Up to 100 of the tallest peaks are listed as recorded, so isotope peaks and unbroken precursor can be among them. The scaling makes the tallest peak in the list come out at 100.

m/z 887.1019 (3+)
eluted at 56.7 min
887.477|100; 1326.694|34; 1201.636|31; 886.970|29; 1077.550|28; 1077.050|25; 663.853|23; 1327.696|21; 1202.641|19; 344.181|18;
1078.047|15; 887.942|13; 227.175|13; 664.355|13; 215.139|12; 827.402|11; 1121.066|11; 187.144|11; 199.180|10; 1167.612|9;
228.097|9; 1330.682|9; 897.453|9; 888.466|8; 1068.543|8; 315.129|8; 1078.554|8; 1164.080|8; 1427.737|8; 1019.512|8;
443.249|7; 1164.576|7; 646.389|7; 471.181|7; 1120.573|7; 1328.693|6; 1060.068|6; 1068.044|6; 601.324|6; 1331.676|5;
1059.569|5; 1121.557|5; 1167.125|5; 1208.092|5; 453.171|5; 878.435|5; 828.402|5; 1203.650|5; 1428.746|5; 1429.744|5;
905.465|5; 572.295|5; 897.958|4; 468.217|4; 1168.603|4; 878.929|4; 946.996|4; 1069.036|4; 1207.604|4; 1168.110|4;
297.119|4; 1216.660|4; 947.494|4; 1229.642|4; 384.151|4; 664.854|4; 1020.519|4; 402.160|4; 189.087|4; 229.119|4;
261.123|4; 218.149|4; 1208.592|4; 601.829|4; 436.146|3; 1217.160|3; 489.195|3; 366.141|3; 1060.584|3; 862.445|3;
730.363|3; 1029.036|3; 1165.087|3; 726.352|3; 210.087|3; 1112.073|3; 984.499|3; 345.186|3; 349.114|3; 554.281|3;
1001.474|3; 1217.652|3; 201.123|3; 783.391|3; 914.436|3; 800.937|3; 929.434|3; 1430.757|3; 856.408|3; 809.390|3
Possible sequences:
- GSTSSSPYVAASHTPPINGSDSILGTR (very strong)
Theoretical neutral mass: 2658.2885 Da; Share of listed intensity explained: 40%; Backbone bonds with an ion: 12 of 26; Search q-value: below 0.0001; From protein: Transcription factor 12 (TCF12, Q99081); Species: Homo sapiens; Order not shown by the fragments: G1-T3, P7-Y8, A10-H13, P16-I17, G19-D21, S22-L24, G25-R27
Matched peaks:
b3-18	228.10
b4-18	315.13
b5-18	402.16
b6-18	489.20
y6	646.39
y13(2+)	663.85
y13(2+) iso1	664.36
y13(2+) iso2	664.85
y18(2+)	897.45
y18(2+) iso1	897.96
y9	905.47
y19(2+)	947.00
y19(2+) iso1	947.49
y10	1019.51
y10 iso1	1020.52
y21-18(2+)	1068.04
y21-18(2+) iso1	1068.54
y21-18(2+) iso2	1069.04
y21(2+)	1077.05
y21(2+) iso1	1077.55
y21(2+) iso2	1078.05
y21(2+) iso3	1078.55
y22(2+)	1120.57
y22(2+) iso1	1121.07
b24(2+)	1164.08
b24(2+) iso1	1164.58
b24(2+) iso2	1165.09
y24(2+)	1207.60
y12	1229.64
y13	1326.69
y13 iso1	1327.70
y13 iso2	1328.69
y14	1427.74
y14 iso1	1428.75
y14 iso2	1429.74
y14 iso3	1430.76

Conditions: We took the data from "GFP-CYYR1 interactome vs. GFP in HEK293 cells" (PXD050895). The analysed material came from Homo sapiens. Experimental condition: strain: HEK293; material: cell lysate; extract: GFP-Trap affinity pull-down. Protease used: trypsin. Peptides were fragmented with HCD and the spectra were recorded on Q Exactive HF-X.